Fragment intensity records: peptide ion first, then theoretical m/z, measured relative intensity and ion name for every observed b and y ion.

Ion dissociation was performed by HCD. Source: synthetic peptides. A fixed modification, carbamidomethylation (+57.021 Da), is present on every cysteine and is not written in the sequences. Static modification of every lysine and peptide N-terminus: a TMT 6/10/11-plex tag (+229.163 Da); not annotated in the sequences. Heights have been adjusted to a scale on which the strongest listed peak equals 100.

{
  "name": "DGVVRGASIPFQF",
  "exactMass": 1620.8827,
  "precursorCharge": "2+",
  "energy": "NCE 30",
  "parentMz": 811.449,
  "m_z": [1328.752, 1277.700, 1220.679, 1121.610, 1084.631, 1022.542, 971.547, 884.515, 756.457, 728.909, 664.880, 600.355, 591.346, 542.819, 538.266, 501.287, 486.277, 442.761, 441.213, 402.219, 345.197, 294.145, 166.086],
  "rel": [10, 10, 1, 2, 39, 1, 6, 2, 4, 100, 34, 4, 20, 25, 39, 4, 8, 2, 4, 2, 18, 20, 3],
  "assignment": ["b11", "y12", "y11", "y10", "b9", "y9", "b8", "b7", "b5", "b12²⁺", "b11²⁺", "b4", "b10²⁺", "b9²⁺", "y4", "b3", "b8²⁺", "b7²⁺", "y3", "b2", "b1", "y2", "y1"]
}

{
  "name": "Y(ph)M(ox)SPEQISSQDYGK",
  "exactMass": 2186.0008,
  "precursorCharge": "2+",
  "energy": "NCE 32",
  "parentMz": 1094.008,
  "m_z": [1754.718, 1714.816, 1591.655, 1567.780, 1480.748, 1476.628, 1383.695, 1261.537, 1254.653, 1174.505, 1126.594, 1013.510, 933.363, 926.478, 839.446, 740.878, 711.387, 707.267, 620.235, 596.361, 473.200, 433.297, 376.276],
  "rel": [3, 1, 14, 9, 25, 2, 2, 2, 10, 13, 18, 92, 13, 19, 10, 2, 21, 12, 13, 100, 31, 37, 20],
  "assignment": ["b12", "y13", "b11", "y12", "y11", "b10", "y10", "b8", "y9", "b7", "y8", "y7", "b5", "y6", "y5", "y11²⁺", "y4", "b3", "b2", "y3", "b1", "y2", "y1"]
}

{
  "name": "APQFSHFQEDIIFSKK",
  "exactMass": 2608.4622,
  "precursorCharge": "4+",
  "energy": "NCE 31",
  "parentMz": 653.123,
  "m_z": [1080.718, 1044.546, 969.048, 967.634, 925.532, 897.478, 857.003, 821.925, 783.469, 770.428, 765.383, 760.419, 733.534, 719.440, 708.841, 673.387, 654.918, 651.327, 646.368, 617.357, 597.405, 586.806, 571.671, 540.863, 526.319, 522.777, 484.321, 449.243, 410.786, 376.276, 367.270, 301.207],
  "rel": [3, 4, 7, 7, 13, 16, 94, 7, 100, 20, 14, 60, 2, 70, 43, 23, 55, 19, 10, 41, 45, 36, 3, 44, 20, 50, 33, 72, 11, 18, 4, 17],
  "assignment": ["y5", "b7", "y12²⁺", "y4", "y11²⁺", "b6", "y10²⁺", "b12²⁺", "y9²⁺", "y15³⁺", "b11²⁺", "b5", "y2", "y8²⁺", "b10²⁺", "b4", "y7²⁺", "b9²⁺", "y12³⁺", "y11³⁺", "y6²⁺", "b8²⁺", "y10³⁺", "y5²⁺", "b3", "b7²⁺", "y4²⁺", "b6²⁺", "y3²⁺", "y1", "y2²⁺", "b1"]
}

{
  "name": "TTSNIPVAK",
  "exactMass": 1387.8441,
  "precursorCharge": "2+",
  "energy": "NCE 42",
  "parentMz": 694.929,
  "m_z": [1058.641, 1013.583, 957.593, 942.546, 870.561, 756.518, 746.425, 643.434, 633.341, 546.381, 519.298, 447.313, 432.266, 376.276, 331.218],
  "rel": [7, 4, 5, 5, 5, 8, 46, 100, 94, 6, 18, 49, 13, 46, 26],
  "assignment": ["y8", "b8", "y7", "b7", "y6", "y5", "b5", "y4", "b4", "y3", "b3", "y2", "b2", "y1", "b1"]
}

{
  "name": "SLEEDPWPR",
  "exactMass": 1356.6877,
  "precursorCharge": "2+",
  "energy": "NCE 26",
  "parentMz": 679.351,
  "m_z": [1086.531, 803.398, 688.371, 670.331, 559.329, 555.304, 430.286, 317.202, 272.172, 175.119],
  "rel": [3, 92, 3, 3, 3, 100, 1, 2, 2, 1],
  "assignment": ["b7", "b5", "b4", "y5", "b3", "y4", "b2", "b1", "y2", "y1"]
}

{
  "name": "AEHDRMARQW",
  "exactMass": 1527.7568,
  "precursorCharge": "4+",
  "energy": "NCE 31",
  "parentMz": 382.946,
  "m_z": [691.334, 682.336, 614.786, 598.811, 567.309, 560.294, 550.264, 520.761, 489.257, 481.735, 442.230, 430.250, 424.221, 419.722, 399.543, 367.179, 341.672, 301.207, 284.158, 280.150, 205.097],
  "rel": [12, 8, 8, 4, 4, 10, 26, 8, 6, 54, 10, 100, 26, 5, 17, 18, 9, 75, 10, 10, 6],
  "assignment": ["y5", "b4", "y9²⁺", "b8²⁺", "b3", "y4", "y8²⁺", "b7²⁺", "y3", "y7²⁺", "b9³⁺", "b2", "y6²⁺", "b5²⁺", "b8³⁺", "y8³⁺", "b4²⁺", "b1", "b3²⁺", "b5³⁺", "y1"]
}

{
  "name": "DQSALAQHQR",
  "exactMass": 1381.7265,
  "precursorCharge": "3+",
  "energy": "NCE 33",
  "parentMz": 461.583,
  "m_z": [943.505, 823.453, 815.446, 752.416, 744.409, 639.332, 631.325, 568.295, 560.288, 540.785, 473.256, 440.236, 376.712, 345.197, 320.170, 303.178, 220.622, 175.119],
  "rel": [7, 5, 12, 24, 34, 77, 100, 51, 48, 4, 16, 50, 10, 7, 17, 20, 17, 20],
  "assignment": ["b7", "y7", "b6", "y6", "b5", "y5", "b4", "y4", "b3", "b8²⁺", "b2", "y3", "y6²⁺", "b1", "y5²⁺", "y2", "y3²⁺", "y1"]
}

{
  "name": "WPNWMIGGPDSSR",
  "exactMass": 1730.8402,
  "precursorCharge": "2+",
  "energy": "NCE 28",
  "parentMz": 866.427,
  "m_z": [1383.672, 1316.605, 1219.552, 1171.592, 1114.571, 1105.510, 1057.549, 944.465, 919.430, 813.424, 788.390, 675.306, 658.806, 627.345, 618.284, 561.263, 513.302, 416.250, 349.183, 262.151, 175.119],
  "rel": [17, 89, 3, 5, 4, 3, 11, 11, 9, 6, 6, 15, 6, 4, 4, 2, 1, 100, 39, 1, 5],
  "assignment": ["b10", "y12", "y11", "b8", "b7", "y10", "b6", "b5", "y9", "b4", "y8", "y7", "y12²⁺", "b3", "y6", "y5", "b2", "b1", "y3", "y2", "y1"]
}

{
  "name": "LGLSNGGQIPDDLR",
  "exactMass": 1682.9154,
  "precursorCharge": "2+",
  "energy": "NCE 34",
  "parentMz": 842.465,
  "m_z": [1509.811, 1396.727, 1341.676, 1281.700, 1171.570, 1084.538, 1069.620, 970.495, 956.536, 913.474, 771.456, 728.394, 714.435, 615.310, 600.392, 513.360, 403.230, 400.276, 343.254, 288.203, 175.119],
  "rel": [2, 12, 8, 6, 5, 3, 17, 4, 25, 2, 3, 5, 10, 13, 7, 13, 24, 15, 22, 100, 17],
  "assignment": ["b13", "b12", "y13", "b11", "y11", "y10", "b9", "y9", "b8", "y8", "b6", "y6", "b5", "y5", "b4", "b3", "y3", "b2", "b1", "y2", "y1"]
}

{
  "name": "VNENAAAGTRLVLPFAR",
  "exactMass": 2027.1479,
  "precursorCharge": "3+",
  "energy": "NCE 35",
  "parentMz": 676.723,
  "m_z": [1057.548, 956.500, 927.525, 899.478, 892.007, 850.466, 828.441, 818.473, 815.514, 793.444, 769.946, 757.404, 728.923, 713.404, 702.430, 686.367, 671.901, 663.870, 636.383, 607.328, 603.361, 600.864, 572.324, 565.346, 490.277, 443.282, 329.239, 246.156, 245.642, 175.119],
  "rel": [3, 10, 55, 21, 52, 66, 34, 10, 38, 10, 100, 31, 31, 45, 31, 28, 7, 14, 3, 31, 28, 3, 21, 3, 34, 10, 24, 3, 3, 83],
  "assignment": ["b9", "b8", "b16²⁺", "b7", "b15²⁺", "y16²⁺", "b6", "b14²⁺", "y7", "y15²⁺", "b13²⁺", "b5", "y14²⁺", "b12²⁺", "y6", "b4", "y13²⁺", "b11²⁺", "y12²⁺", "b10²⁺", "y5", "y11²⁺", "b3", "y10²⁺", "y4", "b2", "b1", "y2", "y4²⁺", "y1"]
}

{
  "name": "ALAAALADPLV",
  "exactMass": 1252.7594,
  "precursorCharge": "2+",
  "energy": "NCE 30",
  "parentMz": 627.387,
  "m_z": [926.551, 811.524, 740.487, 627.403, 556.366, 485.328, 443.250, 414.291, 328.223, 301.207, 231.170],
  "rel": [100, 20, 21, 66, 22, 9, 8, 6, 55, 3, 7],
  "assignment": ["b8", "b7", "b6", "b5", "b4", "b3", "y4", "b2", "y3", "b1", "y2"]
}

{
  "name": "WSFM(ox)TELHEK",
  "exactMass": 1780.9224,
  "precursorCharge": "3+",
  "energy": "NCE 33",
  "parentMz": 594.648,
  "m_z": [1140.560, 1027.476, 985.552, 898.433, 884.504, 797.385, 755.461, 703.834, 683.847, 650.350, 642.377, 639.313, 505.318, 503.282, 493.279, 442.756, 416.250, 378.234, 376.276, 321.692],
  "rel": [13, 21, 5, 8, 5, 10, 15, 5, 5, 23, 74, 10, 100, 8, 5, 5, 8, 31, 49, 97],
  "assignment": ["b7", "b6", "y6", "b5", "y5", "b4", "y4", "b9²⁺", "y9²⁺", "b3", "y3", "b8²⁺", "y2", "b2", "y6²⁺", "y5²⁺", "b1", "y4²⁺", "y1", "y3²⁺"]
}